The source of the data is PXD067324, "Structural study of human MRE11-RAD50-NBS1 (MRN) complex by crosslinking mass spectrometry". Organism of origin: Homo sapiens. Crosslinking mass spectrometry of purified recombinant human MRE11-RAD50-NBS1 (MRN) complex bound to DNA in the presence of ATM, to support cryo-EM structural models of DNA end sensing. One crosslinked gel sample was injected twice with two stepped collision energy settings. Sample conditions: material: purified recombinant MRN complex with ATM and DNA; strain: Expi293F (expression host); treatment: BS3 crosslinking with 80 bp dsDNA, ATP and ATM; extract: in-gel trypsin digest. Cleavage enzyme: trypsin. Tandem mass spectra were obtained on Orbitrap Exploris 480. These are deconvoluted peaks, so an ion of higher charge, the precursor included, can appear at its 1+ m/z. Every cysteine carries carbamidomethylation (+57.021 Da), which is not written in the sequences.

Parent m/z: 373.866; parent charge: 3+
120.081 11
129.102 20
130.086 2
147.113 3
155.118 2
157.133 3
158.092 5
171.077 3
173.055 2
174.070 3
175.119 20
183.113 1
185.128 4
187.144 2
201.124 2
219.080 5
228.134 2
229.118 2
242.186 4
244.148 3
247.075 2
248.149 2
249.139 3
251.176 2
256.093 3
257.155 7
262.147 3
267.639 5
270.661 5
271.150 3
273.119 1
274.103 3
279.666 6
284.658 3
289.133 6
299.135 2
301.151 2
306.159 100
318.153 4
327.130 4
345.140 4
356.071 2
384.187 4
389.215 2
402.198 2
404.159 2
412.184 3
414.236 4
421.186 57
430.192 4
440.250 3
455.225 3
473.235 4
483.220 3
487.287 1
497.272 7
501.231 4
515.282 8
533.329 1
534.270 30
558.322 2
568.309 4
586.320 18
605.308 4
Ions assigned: y2 306.16, y3 421.19, y4 534.27, y1 175.12, b6 586.32, b5 515.28, b5-H2O 497.27, y2-NH3 289.13, y1-NH3 158.09, y4(2+) 267.64, int. DM-CO 219.08, b9(2+) 473.24, int. GDTA 345.14, b4 414.24, b6-H2O 568.31, y5 605.31, int. AL 185.13, b2 242.19, int. GDT 274.10, int. GDT-H2O 256.09, int. AL-CO 157.13, b6-H2O(2+) 284.66, b5-H2O(2+) 249.14, int. KGD 301.15, y3-NH3 404.16, int. GD 173.06, int. LD 229.12, int. KGDT 402.20, int. LD-CO 201.12, a6 558.32, int. DM 247.08, a5 487.29
Suggested sequence: LKGDTALDMR
Probability: 0.98
Formula: C46H82N14O16S
Monoisotopic mass: 1118.5754 Da
Share of listed intensity explained: 73%
Cleavages seen: 7 of 9
Source protein: DNA repair protein RAD50 (RAD50, Q92878)
Protein positions: 1189-1198
Organism: Homo sapiens
Observed mass: 1118.576 Da